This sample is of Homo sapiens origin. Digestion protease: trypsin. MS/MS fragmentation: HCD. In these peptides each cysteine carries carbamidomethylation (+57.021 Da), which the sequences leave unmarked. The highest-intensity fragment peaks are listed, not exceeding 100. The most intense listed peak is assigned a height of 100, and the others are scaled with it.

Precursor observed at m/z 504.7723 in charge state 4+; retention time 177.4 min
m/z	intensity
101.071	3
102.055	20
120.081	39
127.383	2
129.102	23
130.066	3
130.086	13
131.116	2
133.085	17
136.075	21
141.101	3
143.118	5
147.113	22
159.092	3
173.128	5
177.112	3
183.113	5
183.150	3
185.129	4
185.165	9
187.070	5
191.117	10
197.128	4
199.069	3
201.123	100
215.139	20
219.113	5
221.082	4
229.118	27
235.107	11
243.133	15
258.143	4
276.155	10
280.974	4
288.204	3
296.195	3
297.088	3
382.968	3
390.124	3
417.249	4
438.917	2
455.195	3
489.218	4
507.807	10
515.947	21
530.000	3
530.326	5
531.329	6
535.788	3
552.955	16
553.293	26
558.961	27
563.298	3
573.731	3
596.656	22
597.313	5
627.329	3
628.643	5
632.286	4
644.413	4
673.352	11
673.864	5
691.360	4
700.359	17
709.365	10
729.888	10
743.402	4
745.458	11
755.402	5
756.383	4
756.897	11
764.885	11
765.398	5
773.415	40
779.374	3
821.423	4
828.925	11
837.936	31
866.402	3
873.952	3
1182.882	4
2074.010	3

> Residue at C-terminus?
K (lysine).

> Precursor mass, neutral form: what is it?
2015.060 Da, which is the difference m/z − 1.00728 multiplied by 4.

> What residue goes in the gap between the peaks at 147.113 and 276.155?
The separation is 129.042, consistent with glutamate (E) at residue mass 129.043.

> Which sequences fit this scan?
1. DLIESLSEDRARLLEEK | confident

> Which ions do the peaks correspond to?
- 102.06: imm. E
- 129.10: y1-H2O
- 130.07: y2-NH3++
- 130.09: y1-NH3
- 147.11: y1
- 201.12: a2
- 215.14: int IE-CO
- 229.12: b2
- 243.13: int IE
- 258.14: y2-H2O
- 276.16: y2
- 507.81: y8++
- 515.95: y13+++
- 558.96: y14+++
- 596.66: y15+++
- 673.35: y11++
- 773.42: y13++
- 828.93: y14-H2O++
- 837.94: y14++

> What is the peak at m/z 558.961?
Ion: y14+++. m/z: 558.961. Corresponds to the last 14 residues (ESLSEDRARLLEEK), charge 3+.